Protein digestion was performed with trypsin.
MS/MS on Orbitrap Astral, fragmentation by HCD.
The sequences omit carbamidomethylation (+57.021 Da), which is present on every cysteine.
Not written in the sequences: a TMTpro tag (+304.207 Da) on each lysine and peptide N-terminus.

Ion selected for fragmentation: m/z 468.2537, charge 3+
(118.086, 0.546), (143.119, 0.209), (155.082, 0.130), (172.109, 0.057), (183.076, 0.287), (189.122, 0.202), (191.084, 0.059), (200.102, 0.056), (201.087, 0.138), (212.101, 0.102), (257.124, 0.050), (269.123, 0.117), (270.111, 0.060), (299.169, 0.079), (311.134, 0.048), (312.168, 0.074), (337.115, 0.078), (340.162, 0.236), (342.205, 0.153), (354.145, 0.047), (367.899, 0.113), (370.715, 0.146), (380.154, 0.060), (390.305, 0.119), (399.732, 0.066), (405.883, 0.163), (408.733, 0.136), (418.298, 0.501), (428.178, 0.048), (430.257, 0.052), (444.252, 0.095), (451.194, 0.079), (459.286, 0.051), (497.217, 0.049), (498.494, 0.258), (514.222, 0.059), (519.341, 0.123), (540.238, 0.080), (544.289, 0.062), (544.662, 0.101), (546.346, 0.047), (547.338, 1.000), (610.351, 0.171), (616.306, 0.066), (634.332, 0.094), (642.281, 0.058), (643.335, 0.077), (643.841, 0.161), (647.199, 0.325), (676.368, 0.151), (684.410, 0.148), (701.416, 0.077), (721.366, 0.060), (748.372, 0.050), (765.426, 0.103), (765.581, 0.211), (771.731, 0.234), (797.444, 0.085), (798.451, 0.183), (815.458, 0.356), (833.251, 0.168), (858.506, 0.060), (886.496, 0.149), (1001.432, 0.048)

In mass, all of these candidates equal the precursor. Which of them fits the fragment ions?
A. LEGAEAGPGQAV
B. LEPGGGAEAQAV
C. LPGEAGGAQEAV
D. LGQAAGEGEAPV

Choice B (LEPGGGAEAQAV). Ion types: b and y; matched: 4 for A, 7 for B, 5 for C and 2 for D.

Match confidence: very strong, 99%
Peak assignments: 118.086 [y1]; 189.122 [y2]; 418.298 [b1]; 547.338 [b2]; 701.416 [b4]; 815.458 [b6]; 886.496 [b7]; 299.169 [y3-H2O]; 797.444 [b6-H2O]; 390.305 [a1]; 519.341 [a2]; 858.506 [a7]; 212.101 [int. PGG]; 269.123 [int. PGGG]; 340.162 [int. PGGGA]